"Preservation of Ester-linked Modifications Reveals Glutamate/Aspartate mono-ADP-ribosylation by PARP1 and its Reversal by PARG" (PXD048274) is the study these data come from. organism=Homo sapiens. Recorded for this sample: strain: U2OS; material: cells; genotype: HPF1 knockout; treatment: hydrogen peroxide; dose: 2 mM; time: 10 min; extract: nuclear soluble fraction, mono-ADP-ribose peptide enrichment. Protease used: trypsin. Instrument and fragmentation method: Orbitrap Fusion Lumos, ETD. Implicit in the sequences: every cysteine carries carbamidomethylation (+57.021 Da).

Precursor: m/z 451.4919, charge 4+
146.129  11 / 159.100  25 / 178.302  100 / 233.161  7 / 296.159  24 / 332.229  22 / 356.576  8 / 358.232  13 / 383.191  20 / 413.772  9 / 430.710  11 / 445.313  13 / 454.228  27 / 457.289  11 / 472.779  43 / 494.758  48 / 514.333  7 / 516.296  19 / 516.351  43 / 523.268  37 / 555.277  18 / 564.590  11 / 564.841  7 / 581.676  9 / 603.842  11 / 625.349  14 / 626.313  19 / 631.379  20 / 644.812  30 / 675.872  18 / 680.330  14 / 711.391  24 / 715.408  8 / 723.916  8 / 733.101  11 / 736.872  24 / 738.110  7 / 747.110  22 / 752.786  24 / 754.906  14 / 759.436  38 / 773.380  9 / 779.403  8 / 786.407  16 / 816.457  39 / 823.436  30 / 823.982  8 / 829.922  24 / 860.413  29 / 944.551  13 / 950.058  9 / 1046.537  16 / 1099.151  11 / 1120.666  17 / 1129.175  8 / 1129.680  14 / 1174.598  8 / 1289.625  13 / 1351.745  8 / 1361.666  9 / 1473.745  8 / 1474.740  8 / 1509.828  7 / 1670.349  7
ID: KSVLADQGKSFATASHR
Match probability: 99%
Close rivals: n/a
Elemental formula: C77H127N25O25
Calculated monoisotopic mass: 1801.9435 Da
Protein match: Bcl-2-associated transcription factor 1 (BCLAF1, Q9NYF8)
Location: 413-429
Observed mass: 1801.938 Da
Stretches of unproven order: none
Fragment matches:
z1	159.10
z2	296.16
z3	383.19
z4	454.23
z5	555.28
z6	626.31
z7	773.38
z8	860.41
z8^2	430.71
z9^2	494.76
z10^2	523.27
z12^2	644.81
z13^2	680.33
z14^2	736.87
z15^2	786.41
z16^2	829.92
c1	146.13
c2	233.16
c3	332.23
c4	445.31
c5	516.35
c6	631.38
c7	759.44
c8	816.46
c9	944.55
c9^2	472.78
c10^2	516.30
c12^2	625.35
c13^2	675.87
c14^2	711.39
c15^2	754.91
c16^2	823.44
z10+H	1046.54
z11+H	1174.60
z12+H	1289.63
z14+H	1473.75
z14+H+i	1474.74